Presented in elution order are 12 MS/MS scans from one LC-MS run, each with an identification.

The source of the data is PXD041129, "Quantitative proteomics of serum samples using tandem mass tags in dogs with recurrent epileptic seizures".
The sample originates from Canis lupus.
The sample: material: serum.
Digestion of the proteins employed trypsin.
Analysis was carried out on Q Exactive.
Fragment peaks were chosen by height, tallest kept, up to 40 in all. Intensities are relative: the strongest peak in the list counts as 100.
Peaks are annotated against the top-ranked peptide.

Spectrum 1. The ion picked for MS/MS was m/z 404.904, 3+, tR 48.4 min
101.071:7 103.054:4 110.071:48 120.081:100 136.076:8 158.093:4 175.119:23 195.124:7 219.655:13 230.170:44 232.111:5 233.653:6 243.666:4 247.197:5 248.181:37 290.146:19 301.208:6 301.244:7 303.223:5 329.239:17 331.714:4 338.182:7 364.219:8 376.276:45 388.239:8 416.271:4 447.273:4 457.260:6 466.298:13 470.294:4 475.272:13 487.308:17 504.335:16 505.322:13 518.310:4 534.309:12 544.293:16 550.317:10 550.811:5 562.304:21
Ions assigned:
m/z 376.276: y1+
m/z 504.335: y2+
m/z 301.208: b1+
m/z 388.239: b2+
m/z 475.272: b3+
m/z 562.304: b4+
m/z 487.308: y2-NH3+
m/z 457.260: b3-H2O+
m/z 544.293: b4-H2O+
m/z 447.273: a3+
m/z 534.309: a4+
m/z 101.071: Q immonium
m/z 120.081: F immonium
m/z 230.170: whole tag
Likeliest peptide: [+229.1629]-ASSSFQK[+229.1629]
Certainty: very high, 99%
PTMs: a TMT 6/10/11-plex tag on the N-terminus and a TMT 6/10/11-plex tag on K7

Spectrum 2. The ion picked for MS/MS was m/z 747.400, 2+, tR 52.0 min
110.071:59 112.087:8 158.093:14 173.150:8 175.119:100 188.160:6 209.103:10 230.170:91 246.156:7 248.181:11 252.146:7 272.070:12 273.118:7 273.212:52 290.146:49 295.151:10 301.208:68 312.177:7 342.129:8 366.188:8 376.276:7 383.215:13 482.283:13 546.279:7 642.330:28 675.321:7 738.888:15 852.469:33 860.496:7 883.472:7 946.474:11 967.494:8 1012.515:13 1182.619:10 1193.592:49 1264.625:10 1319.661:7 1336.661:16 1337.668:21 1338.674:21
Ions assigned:
m/z 175.119: y1+
m/z 312.177: y2+
m/z 383.215: y3+
m/z 482.283: y4+
m/z 852.469: y7+
m/z 967.494: y8+
m/z 1193.592: y10+
m/z 301.208: b1+
m/z 642.330: b4+
m/z 883.472: b6+
m/z 1012.515: b7+
m/z 1182.619: b9+
m/z 158.093: y1-NH3+
m/z 295.151: y2-NH3+
m/z 366.188: y3-NH3+
m/z 273.212: a1+
m/z 738.888: precursor-NH3++
m/z 209.103: int AH
m/z 342.129: int PED
m/z 110.071: H immonium
m/z 112.087: R-NH3 immonium
m/z 230.170: whole tag
Likeliest peptide: [+229.1629]-APEDLQEVAHR
Certainty: very high, 99%
PTMs: a TMT 6/10/11-plex tag on the N-terminus

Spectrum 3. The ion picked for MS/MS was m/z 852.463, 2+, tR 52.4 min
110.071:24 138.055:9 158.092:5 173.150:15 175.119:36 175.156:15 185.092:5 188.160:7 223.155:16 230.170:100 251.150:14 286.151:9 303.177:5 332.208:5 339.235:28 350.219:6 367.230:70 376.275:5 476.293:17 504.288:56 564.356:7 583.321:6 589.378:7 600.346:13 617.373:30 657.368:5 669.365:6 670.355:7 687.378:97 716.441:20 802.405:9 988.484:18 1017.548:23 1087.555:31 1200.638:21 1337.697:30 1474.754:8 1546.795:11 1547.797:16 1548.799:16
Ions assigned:
m/z 175.119: y1+
m/z 303.177: y2+
m/z 600.346: y5+
m/z 687.378: y6+
m/z 802.405: y7+
m/z 988.484: y8+
m/z 1087.555: y9+
m/z 1200.638: y10+
m/z 1337.697: y11+
m/z 367.230: b1+
m/z 504.288: b2+
m/z 617.373: b3+
m/z 716.441: b4+
m/z 1017.548: b6+
m/z 158.092: y1-NH3+
m/z 286.151: y2-NH3+
m/z 583.321: y5-NH3+
m/z 669.365: y6-H2O+
m/z 670.355: y6-NH3+
m/z 339.235: a1+
m/z 476.293: a2+
m/z 589.378: a3+
m/z 185.092: int SP
m/z 223.155: int HI-CO
m/z 251.150: int HI
m/z 350.219: int HIV
m/z 110.071: H immonium
m/z 230.170: whole tag
Likeliest peptide: [+229.1629]-HHIVWDSPSLQR
Certainty: very high, 99%
PTMs: a TMT 6/10/11-plex tag on the N-terminus

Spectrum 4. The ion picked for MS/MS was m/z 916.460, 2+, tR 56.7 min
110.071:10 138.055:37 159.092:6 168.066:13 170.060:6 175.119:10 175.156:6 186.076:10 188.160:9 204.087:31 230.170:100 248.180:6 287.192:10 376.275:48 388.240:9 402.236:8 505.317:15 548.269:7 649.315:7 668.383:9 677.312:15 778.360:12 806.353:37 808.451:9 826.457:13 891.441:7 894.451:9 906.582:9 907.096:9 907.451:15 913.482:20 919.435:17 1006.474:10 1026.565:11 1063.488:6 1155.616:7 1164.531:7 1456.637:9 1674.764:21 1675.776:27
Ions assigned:
m/z 376.275: y1+
m/z 505.317: y2+
m/z 668.383: y3+
m/z 826.457: y5+
m/z 913.482: y6+
m/z 1026.565: y7+
m/z 1155.616: y8+
m/z 287.192: b1+
m/z 388.240: b2+
m/z 548.269: b3+
m/z 677.312: b4+
m/z 806.353: b5+
m/z 919.435: b6+
m/z 1006.474: b7+
m/z 1063.488: b8+
m/z 1164.531: b9+
m/z 1456.637: b11+
m/z 808.451: y5-H2O+
m/z 649.315: a4+
m/z 778.360: a5+
m/z 891.441: a6+
m/z 907.451: precursor-H2O++
m/z 230.170: whole tag
Likeliest peptide: [+229.1629]-GTC[+57.0215]EEISGTYEK[+229.1629]
Certainty: very high, 99%
PTMs: a TMT 6/10/11-plex tag on the N-terminus, carbamidomethylation on C3 and a TMT 6/10/11-plex tag on K12

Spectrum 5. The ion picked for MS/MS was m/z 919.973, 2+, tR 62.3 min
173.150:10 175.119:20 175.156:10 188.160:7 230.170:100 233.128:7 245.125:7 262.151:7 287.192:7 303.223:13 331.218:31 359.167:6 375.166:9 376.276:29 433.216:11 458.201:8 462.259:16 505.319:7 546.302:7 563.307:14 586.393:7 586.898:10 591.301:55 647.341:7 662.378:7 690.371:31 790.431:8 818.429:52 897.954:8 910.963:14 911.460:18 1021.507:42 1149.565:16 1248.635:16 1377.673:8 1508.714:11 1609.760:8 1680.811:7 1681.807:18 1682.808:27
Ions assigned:
m/z 175.119: y1+
m/z 262.151: y2+
m/z 433.216: y4+
m/z 546.302: y5+
m/z 1021.507: y9+
m/z 1149.565: y10+
m/z 1248.635: y11+
m/z 1377.673: y12+
m/z 1508.714: y13+
m/z 331.218: b1+
m/z 462.259: b2+
m/z 591.301: b3+
m/z 690.371: b4+
m/z 818.429: b5+
m/z 245.125: y2-NH3+
m/z 359.167: y3-NH3+
m/z 303.223: a1+
m/z 563.307: a3+
m/z 662.378: a4+
m/z 790.431: a5+
m/z 910.963: precursor-H2O++
m/z 911.460: precursor-NH3++
m/z 375.166: int PYN
m/z 230.170: whole tag
Likeliest peptide: [+229.1629]-TMEVQPYNTIGNSR
Certainty: high, 90%
PTMs: a TMT 6/10/11-plex tag on the N-terminus

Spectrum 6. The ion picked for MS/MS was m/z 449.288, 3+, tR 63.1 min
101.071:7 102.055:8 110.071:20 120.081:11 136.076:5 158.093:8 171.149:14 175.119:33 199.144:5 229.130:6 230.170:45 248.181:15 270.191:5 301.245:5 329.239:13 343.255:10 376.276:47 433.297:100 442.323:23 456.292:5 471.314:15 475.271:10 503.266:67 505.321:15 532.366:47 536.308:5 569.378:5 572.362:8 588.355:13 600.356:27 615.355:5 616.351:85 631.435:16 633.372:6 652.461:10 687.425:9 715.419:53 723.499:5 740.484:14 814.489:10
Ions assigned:
m/z 376.276: y1+
m/z 433.297: y2+
m/z 532.366: y3+
m/z 631.435: y4+
m/z 503.266: b3+
m/z 616.351: b4+
m/z 715.419: b5+
m/z 814.489: b6+
m/z 475.271: a3+
m/z 588.355: a4+
m/z 687.425: a5+
m/z 171.149: int VV-CO
m/z 199.144: int VV
m/z 102.055: E immonium
m/z 230.170: whole tag
Likeliest peptide: [+229.1629]-GSEIVVVGK[+229.1629]
Certainty: very high, 99%
PTMs: a TMT 6/10/11-plex tag on the N-terminus and a TMT 6/10/11-plex tag on K9

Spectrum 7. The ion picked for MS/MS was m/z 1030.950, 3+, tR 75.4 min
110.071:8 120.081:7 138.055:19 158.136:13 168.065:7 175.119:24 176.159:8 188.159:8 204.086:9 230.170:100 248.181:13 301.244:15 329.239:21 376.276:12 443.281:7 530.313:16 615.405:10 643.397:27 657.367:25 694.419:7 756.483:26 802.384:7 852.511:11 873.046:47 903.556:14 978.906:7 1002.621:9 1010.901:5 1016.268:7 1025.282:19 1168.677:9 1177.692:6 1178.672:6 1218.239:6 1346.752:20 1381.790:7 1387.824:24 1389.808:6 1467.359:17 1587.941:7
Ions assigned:
m/z 175.119: y1+
m/z 657.367: y6+
m/z 1177.692: y8+
m/z 1387.824: y10+
m/z 694.419: y10++
m/z 873.046: y11++
m/z 1381.790: y20++
m/z 329.239: b1+
m/z 443.281: b2+
m/z 530.313: b3+
m/z 643.397: b4+
m/z 756.483: b5+
m/z 903.556: b6+
m/z 1002.621: b7+
m/z 1346.752: b10+
m/z 852.511: b11++
m/z 301.244: a1+
m/z 615.405: a4+
m/z 1025.282: precursor-NH3+++
m/z 120.081: F immonium
m/z 230.170: whole tag
Likeliest peptide: [+229.1629]-VNSLIFVQTDK[+229.1629]PIYK[+229.1629]PGQTVR
Certainty: very high, 99%
PTMs: a TMT 6/10/11-plex tag on the N-terminus, a TMT 6/10/11-plex tag on K11 and a TMT 6/10/11-plex tag on K15

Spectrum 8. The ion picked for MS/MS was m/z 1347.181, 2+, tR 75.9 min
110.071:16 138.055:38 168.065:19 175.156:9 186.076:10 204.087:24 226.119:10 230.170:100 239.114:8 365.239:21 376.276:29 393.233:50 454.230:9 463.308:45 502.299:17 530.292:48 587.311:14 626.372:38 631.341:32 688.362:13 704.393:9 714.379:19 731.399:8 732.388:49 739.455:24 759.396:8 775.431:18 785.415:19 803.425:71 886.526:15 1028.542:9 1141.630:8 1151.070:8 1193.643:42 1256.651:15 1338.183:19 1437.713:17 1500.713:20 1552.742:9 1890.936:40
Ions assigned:
m/z 376.276: y1+
m/z 463.308: y2+
m/z 626.372: y3+
m/z 739.455: y4+
m/z 886.526: y5+
m/z 1193.643: y8+
m/z 1437.713: y10+
m/z 1552.742: y11+
m/z 1890.936: y14+
m/z 1151.070: y18++
m/z 393.233: b1+
m/z 530.292: b2+
m/z 631.341: b3+
m/z 732.388: b4+
m/z 803.425: b5+
m/z 1028.542: b7+
m/z 1141.630: b8+
m/z 1256.651: b9+
m/z 1500.713: b11+
m/z 714.379: b4-H2O+
m/z 785.415: b5-H2O+
m/z 365.239: a1+
m/z 502.299: a2+
m/z 704.393: a4+
m/z 775.431: a5+
m/z 1338.183: precursor-H2O++
m/z 226.119: int PQ
m/z 239.114: int HT
m/z 454.230: int PQLD
m/z 110.071: H immonium
m/z 230.170: whole tag
Likeliest peptide: [+229.1629]-YHTTAPQLDEDGSYFLYSK[+229.1629]
Certainty: very high, 99%
PTMs: a TMT 6/10/11-plex tag on the N-terminus and a TMT 6/10/11-plex tag on K19

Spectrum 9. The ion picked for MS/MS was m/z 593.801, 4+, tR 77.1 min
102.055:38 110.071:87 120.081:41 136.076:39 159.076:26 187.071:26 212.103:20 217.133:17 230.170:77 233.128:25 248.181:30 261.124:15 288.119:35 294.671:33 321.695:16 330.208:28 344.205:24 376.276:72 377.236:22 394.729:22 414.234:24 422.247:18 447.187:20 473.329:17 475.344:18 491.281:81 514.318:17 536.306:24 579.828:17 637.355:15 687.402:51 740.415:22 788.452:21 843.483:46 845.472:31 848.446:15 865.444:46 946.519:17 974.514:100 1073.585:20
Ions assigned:
m/z 376.276: y1+
m/z 536.306: y2+
m/z 637.355: y3+
m/z 848.446: y5+
m/z 377.236: b1+
m/z 865.444: b6+
m/z 447.187: int PYAD
m/z 120.081: F immonium
m/z 136.076: Y immonium
m/z 230.170: whole tag
Likeliest peptide: [+229.1629]-FLC[+57.0215]TGGVNPYADPNTC[+57.0215]K[+229.1629]
Certainty: high, 90%
PTMs: a TMT 6/10/11-plex tag on the N-terminus, carbamidomethylation on C3, carbamidomethylation on C16 and a TMT 6/10/11-plex tag on K17

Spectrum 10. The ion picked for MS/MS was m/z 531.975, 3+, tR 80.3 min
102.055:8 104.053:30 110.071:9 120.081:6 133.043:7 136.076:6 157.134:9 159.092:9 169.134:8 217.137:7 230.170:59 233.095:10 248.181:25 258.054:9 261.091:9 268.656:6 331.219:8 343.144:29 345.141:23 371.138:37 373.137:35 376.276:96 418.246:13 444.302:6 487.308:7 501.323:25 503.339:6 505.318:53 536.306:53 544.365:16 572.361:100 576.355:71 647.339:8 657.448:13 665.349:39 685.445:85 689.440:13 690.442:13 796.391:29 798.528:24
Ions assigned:
m/z 376.276: y1+
m/z 536.306: y2+
m/z 268.656: y2++
m/z 665.349: y3+
m/z 796.391: y4+
m/z 331.219: b1+
m/z 444.302: b2+
m/z 501.323: b3+
m/z 572.361: b4+
m/z 685.445: b5+
m/z 798.528: b6+
m/z 647.339: y3-H2O+
m/z 544.365: a4+
m/z 657.448: a5+
m/z 233.095: int ME-CO
m/z 261.091: int ME
m/z 102.055: E immonium
m/z 104.053: M immonium
m/z 133.043: C(cam) immonium
m/z 230.170: whole tag
Likeliest peptide: [+229.1629]-TLGAIIMEC[+57.0215]K[+229.1629]
Certainty: very high, 99%
PTMs: a TMT 6/10/11-plex tag on the N-terminus, carbamidomethylation on C9 and a TMT 6/10/11-plex tag on K10

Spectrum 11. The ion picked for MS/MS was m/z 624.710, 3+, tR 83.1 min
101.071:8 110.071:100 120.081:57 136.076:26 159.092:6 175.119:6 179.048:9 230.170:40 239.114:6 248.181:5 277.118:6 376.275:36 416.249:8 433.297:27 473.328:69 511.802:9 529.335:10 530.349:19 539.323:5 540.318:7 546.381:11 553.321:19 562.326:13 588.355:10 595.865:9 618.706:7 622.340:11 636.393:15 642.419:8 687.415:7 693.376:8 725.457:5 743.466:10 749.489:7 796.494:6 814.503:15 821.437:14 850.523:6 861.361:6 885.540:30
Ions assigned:
m/z 376.275: y1+
m/z 473.328: y2+
m/z 636.393: y3+
m/z 850.523: y5+
m/z 416.249: b1+
m/z 529.335: b2+
m/z 642.419: b3+
m/z 743.466: b4+
m/z 814.503: b5+
m/z 885.540: b6+
m/z 511.802: b7++
m/z 562.326: b8++
m/z 725.457: b4-H2O+
m/z 796.494: b5-H2O+
m/z 553.321: b8-H2O++
m/z 618.706: precursor-H2O+++
m/z 239.114: int HT
m/z 110.071: H immonium
m/z 136.076: Y immonium
m/z 159.092: W immonium
m/z 230.170: whole tag
Likeliest peptide: [+229.1629]-WILTAAHTLYPK[+229.1629]
Certainty: very high, 99%
PTMs: a TMT 6/10/11-plex tag on the N-terminus and a TMT 6/10/11-plex tag on K12

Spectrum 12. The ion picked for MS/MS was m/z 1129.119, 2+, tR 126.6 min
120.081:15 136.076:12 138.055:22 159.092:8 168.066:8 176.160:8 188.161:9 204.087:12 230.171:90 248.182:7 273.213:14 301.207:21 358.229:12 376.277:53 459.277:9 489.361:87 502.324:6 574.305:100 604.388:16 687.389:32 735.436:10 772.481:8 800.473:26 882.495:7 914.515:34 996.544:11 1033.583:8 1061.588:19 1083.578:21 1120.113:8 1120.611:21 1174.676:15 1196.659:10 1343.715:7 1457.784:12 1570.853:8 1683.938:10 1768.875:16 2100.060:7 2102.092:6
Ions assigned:
m/z 376.277: y1+
m/z 489.361: y2+
m/z 604.388: y3+
m/z 735.436: y4+
m/z 882.495: y5+
m/z 996.544: y6+
m/z 1083.578: y7+
m/z 1196.659: y8+
m/z 1343.715: y9+
m/z 1457.784: y10+
m/z 1570.853: y11+
m/z 1683.938: y12+
m/z 301.207: b1+
m/z 358.229: b2+
m/z 459.277: b3+
m/z 574.305: b4+
m/z 687.389: b5+
m/z 800.473: b6+
m/z 914.515: b7+
m/z 1061.588: b8+
m/z 1174.676: b9+
m/z 1768.875: b14+
m/z 273.213: a1+
m/z 772.481: a6+
m/z 1120.113: precursor-H2O++
m/z 1120.611: precursor-NH3++
m/z 120.081: F immonium
m/z 230.171: whole tag
Likeliest peptide: [+229.1629]-AGTDLLNFLSNFMDLK[+229.1629]
Certainty: very high, 99%
PTMs: a TMT 6/10/11-plex tag on the N-terminus and a TMT 6/10/11-plex tag on K16